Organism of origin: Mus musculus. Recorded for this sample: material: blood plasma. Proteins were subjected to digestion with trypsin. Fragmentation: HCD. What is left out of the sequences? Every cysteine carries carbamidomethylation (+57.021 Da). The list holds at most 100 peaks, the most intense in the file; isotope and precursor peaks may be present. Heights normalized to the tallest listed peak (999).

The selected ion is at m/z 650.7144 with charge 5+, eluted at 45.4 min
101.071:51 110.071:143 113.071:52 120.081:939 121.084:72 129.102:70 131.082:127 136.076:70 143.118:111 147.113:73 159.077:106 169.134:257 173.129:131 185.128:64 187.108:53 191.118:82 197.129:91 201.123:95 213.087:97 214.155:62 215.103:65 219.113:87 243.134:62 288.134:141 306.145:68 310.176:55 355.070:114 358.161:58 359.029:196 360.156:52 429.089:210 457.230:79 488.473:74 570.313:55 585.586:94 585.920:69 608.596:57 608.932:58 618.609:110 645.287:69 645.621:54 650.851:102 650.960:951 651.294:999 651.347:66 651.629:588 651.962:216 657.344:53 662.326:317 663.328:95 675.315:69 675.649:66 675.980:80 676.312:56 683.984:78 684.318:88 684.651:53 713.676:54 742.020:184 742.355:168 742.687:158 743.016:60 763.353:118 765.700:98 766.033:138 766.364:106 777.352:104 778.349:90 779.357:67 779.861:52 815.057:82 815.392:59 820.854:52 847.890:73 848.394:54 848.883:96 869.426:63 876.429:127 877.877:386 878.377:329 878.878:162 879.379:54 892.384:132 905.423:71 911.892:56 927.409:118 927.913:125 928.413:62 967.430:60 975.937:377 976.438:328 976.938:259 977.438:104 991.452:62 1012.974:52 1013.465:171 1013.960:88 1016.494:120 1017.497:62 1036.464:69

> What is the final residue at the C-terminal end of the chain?
K = lysine.

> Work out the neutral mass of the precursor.
3248.536 Da, i.e. (m/z − 1.00728) × 5.

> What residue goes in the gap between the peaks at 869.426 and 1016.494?
The observed gap, 147.068, agrees with the residue mass of phenylalanine (F), 147.068.

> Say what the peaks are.
m/z 147.11: y(1)
m/z 763.35: y(6)
m/z 876.43: y(7)
m/z 1036.46: y(8)
m/z 820.85: y(13)²⁺
m/z 877.88: y(15)²⁺
m/z 585.59: y(15)³⁺
m/z 927.41: y(16)²⁺
m/z 618.61: y(16)³⁺
m/z 975.94: y(17)²⁺
m/z 683.98: y(18)³⁺
m/z 215.10: b(2)
m/z 457.23: b(4)
m/z 570.31: b(5)
m/z 657.34: b(6)
m/z 869.43: b(8)
m/z 1016.49: b(9)
m/z 129.10: y(1)-H2O
m/z 967.43: y(17)-NH3²⁺
m/z 310.18: b(3)-H2O
m/z 187.11: a(2)
m/z 358.16: int. DLE
m/z 360.16: int. PDF
m/z 110.07: imm. H
m/z 120.08: imm. F
m/z 121.08: imm. F+i
m/z 585.92: y(15)³⁺+i
m/z 684.32: y(18)³⁺+i
m/z 684.65: y(18)³⁺+2i
m/z 878.38: y(15)²⁺+i
m/z 878.88: y(15)²⁺+2i
m/z 879.38: y(15)²⁺+3i
m/z 927.91: y(16)²⁺+i
m/z 928.41: y(16)²⁺+2i
m/z 976.44: y(17)²⁺+i
m/z 976.94: y(17)²⁺+2i
m/z 977.44: y(17)²⁺+3i
m/z 1017.50: b(9)+i

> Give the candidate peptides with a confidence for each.
VDLEISPDFLAVPVGGHENSHCICGNERK (high)